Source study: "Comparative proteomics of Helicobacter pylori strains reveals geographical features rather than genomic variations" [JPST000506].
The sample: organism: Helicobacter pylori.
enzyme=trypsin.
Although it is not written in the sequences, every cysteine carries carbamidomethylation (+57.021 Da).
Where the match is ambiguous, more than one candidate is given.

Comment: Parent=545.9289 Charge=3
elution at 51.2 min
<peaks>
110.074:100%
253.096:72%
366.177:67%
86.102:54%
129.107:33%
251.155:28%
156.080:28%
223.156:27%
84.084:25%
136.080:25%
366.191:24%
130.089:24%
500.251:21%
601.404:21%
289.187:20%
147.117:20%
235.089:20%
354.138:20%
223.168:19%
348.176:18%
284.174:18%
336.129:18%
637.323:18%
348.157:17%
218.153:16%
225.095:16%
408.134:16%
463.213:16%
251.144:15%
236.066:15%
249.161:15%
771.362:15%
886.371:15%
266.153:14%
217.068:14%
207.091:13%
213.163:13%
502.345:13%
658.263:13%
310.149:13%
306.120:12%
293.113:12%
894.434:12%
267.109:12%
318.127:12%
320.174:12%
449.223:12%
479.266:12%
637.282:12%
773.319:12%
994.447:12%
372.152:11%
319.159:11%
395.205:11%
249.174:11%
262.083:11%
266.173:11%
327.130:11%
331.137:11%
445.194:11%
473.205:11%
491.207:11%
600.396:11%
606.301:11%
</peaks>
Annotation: 284.174 is y2, 500.251 is y4, 319.159 is y5^2, 366.177 is b3, 479.266 is b4, 130.089 is y1-NH3, 395.205 is y3-H2O, 110.074 is H immonium
Putative peptide: IDHLYEDLHSEHK 0.90
PTMs: none | Elemental formula: C72H106N20O24 | Calculated mass: 1634.7689 Da | Intensity explained: 21%